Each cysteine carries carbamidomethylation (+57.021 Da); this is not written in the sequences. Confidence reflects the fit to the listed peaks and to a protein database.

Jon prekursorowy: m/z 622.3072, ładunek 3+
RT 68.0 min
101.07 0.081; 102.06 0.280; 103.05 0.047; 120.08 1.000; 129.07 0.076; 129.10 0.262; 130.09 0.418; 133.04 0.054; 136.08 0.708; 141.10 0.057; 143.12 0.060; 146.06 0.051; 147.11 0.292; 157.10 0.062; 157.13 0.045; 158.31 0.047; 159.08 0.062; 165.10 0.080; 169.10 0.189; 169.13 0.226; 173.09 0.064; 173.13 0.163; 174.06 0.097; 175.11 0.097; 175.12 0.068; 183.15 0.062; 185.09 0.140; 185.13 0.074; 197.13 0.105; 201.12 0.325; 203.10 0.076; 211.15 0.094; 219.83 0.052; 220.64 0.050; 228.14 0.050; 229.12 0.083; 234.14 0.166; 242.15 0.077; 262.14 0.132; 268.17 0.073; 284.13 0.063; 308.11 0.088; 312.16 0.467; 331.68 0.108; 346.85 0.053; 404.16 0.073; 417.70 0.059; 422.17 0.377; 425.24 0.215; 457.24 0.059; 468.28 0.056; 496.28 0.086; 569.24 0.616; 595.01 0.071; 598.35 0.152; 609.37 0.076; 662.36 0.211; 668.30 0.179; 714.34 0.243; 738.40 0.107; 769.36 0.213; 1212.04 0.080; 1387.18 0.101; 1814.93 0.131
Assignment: IPVDIAEEGATTVFCDK, confident
Modifications: only the fixed ones
Explained intensity: 50%
Bonds covered: 10 of 16
Protein match: Beta sliding clamp (HMPREF9195_00790, A0AA87TFA2)
Location: 57-73
Measured neutral mass: 1863.900 Da
Peak assignments:
mz,ion
102.06,imm(E)
120.08,imm(F)
129.10,y1-18
130.09,y1-17
133.04,imm(C(cam))
147.11,y1
183.15,a2
211.15,b2
262.14,y2
312.16,internal PVD
404.16,y3-18
422.17,y3
425.24,b4
496.28,internal PVDIA
569.24,y4
609.37,b6
668.30,y5
738.40,b7
769.36,y6

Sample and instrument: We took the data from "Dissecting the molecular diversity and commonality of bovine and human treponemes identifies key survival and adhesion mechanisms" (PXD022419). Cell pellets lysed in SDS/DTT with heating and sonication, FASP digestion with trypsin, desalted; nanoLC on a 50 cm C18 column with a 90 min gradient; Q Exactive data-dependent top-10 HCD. Conditions of this sample: organism: Treponema sp. T19; material: cell pellet. Digestion of the proteins employed trypsin. Acquired on Q Exactive.